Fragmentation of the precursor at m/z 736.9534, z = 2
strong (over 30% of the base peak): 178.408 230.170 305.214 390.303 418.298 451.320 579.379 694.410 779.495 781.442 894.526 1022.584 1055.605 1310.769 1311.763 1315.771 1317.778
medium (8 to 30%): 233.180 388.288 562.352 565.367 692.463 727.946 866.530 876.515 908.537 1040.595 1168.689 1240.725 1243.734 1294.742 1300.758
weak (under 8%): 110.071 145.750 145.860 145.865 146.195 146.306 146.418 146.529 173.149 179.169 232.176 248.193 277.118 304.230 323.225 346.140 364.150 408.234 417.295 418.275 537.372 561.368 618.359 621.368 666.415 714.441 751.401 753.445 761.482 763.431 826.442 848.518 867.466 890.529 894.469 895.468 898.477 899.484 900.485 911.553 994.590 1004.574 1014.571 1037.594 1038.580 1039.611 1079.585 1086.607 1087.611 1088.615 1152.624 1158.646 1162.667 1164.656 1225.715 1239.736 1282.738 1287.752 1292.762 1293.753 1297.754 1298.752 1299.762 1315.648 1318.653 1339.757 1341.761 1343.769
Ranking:
#1 (+304.21)-IFESIQK(+304.21) 0.60
#2 (+304.21)-IFESLQK(+304.21) 0.35
#3 (+304.21)-LFESIQK(+304.21) 0.05
Labelled peaks under the best match: 418.298 = b1; 1055.605 = y6; 451.320 = y1; 694.410 = b3; 779.495 = y4; 1022.584 = b6; 579.379 = y2; 781.442 = b4; 390.303 = a1; 305.214 = whole tag; 894.526 = b5; 908.537 = y5; 565.367 = b2; 692.463 = y3; 876.515 = b5-H2O; 727.946 = p-H2O(2+); 562.352 = y2-NH3; 866.530 = a5; 994.590 = a6; 763.431 = b4-H2O; 666.415 = a3; 890.529 = y5-H2O; 753.445 = a4; 537.372 = a2; 561.368 = y2-H2O; 364.150 = internal FES; 1037.594 = y6-H2O; 1038.580 = y6-NH3; 277.118 = internal FE; 761.482 = y4-H2O; 1004.574 = b6-H2O; 346.140 = internal FES-H2O

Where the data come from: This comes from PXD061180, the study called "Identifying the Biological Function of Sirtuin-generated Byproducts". Species: Homo sapiens. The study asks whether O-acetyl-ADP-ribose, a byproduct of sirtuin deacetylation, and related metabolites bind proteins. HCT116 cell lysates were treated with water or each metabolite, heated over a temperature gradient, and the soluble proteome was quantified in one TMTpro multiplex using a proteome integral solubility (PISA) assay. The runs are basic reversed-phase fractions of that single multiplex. The sample: strain: HCT116; material: cell lysate; extract: soluble fraction after 48-58 °C heat gradient; multiplexed treatments: water control, O-acetyl-ADP-ribose, ADP-ribose, nicotinamide, NAD, AMP (1 mM each). The protease here was trypsin. Which instrument and fragmentation? Orbitrap Fusion Lumos and HCD.